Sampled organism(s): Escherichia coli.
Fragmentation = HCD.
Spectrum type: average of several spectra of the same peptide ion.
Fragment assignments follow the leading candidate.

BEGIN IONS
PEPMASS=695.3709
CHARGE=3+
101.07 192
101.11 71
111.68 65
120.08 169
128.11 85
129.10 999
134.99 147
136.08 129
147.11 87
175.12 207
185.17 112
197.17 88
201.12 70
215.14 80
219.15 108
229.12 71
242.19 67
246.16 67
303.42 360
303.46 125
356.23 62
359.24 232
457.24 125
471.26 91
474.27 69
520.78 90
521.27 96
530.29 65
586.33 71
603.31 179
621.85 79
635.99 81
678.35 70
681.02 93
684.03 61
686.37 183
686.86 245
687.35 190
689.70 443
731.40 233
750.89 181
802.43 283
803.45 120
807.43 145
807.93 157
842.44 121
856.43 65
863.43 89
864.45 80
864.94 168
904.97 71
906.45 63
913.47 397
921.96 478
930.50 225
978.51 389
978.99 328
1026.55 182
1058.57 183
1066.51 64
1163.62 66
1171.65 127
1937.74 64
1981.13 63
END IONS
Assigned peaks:
101.07 → imm. Q
101.11 → a1
175.12 → y1
201.12 → int(DL-28)
229.12 → int(DL)
242.19 → b2
246.16 → y2
356.23 → b3
359.24 → y3
457.24 → b8(2+)
471.26 → b4
474.27 → y4
520.78 → y9-18(2+)
521.27 → y9-17(2+)
586.33 → y10(2+)
603.31 → y5
621.85 → y11(2+)
686.37 → y12(2+)
686.86 → y12(2+) isotope
687.35 → y12(2+) 2nd isotope
689.70 → parent-17(3+)
731.40 → y6
750.89 → y13(2+)
802.43 → y7
803.45 → y7 isotope
807.43 → y14(2+)
807.93 → y14(2+) isotope
842.44 → b7
856.43 → y15-17(2+)
863.43 → b15(2+)
864.94 → y15(2+)
913.47 → b8
921.96 → y16(2+)
930.50 → y8
978.51 → y17(2+)
1026.55 → b9
1058.57 → y9
1171.65 → y10
Best candidate: KLNDLEEALQQAKEDLAR
Certainty: very high, 99%
Mods: none; Monoisotopic mass: 2083.0909 Da; Bonds covered: 17 of 17